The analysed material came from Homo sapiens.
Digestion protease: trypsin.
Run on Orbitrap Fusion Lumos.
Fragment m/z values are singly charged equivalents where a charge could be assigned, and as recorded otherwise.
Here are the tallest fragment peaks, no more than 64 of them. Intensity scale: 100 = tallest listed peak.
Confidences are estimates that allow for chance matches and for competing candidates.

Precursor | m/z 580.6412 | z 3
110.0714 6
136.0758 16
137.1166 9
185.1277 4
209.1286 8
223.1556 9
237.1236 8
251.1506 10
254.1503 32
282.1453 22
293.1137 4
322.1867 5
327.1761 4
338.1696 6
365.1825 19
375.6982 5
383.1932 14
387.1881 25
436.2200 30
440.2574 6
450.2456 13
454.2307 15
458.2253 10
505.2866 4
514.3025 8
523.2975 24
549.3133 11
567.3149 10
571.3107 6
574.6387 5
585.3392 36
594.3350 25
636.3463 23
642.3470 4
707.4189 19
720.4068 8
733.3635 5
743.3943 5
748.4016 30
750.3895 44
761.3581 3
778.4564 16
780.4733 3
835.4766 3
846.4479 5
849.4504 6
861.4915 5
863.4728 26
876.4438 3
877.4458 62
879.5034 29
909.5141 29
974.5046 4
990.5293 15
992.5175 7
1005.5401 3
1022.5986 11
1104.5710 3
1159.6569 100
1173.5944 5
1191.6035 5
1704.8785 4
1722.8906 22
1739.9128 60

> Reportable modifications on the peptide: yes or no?
Yes. Modification(s): a heavy SILAC label on R1 and a heavy SILAC label on R14.

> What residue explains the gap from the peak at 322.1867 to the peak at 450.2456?
gap=128.0589; residue=glutamine (Q); residue mass=128.0586

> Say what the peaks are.
110.0714 is H immonium, 136.0758 is Y immonium, 185.1277 is y1, 322.1867 is y2, 375.6982 is y6(2+), 450.2456 is y3, 514.3025 is b4, 549.3133 is y4, 574.6387 is prec-H2O(3+), 585.3392 is b5, 636.3463 is y5, 720.4068 is a6, 733.3635 is y6-NH3, 748.4016 is b6, 750.3895 is y6, 846.4479 is y7-NH3, 849.4504 is a7, 863.4728 is y7, 877.4458 is b7, 974.5046 is y8-H2O, 990.5293 is b8, 992.5175 is y8, 1104.5710 is b9, 1173.5944 is b10-H2O, 1191.6035 is b10, 1739.9128 is prec

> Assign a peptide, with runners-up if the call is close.
R(+10)AYIAYELNSVQHR(+10) 99%

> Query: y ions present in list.
y1, y2, y3, y4, y5, y6, y7 and y8.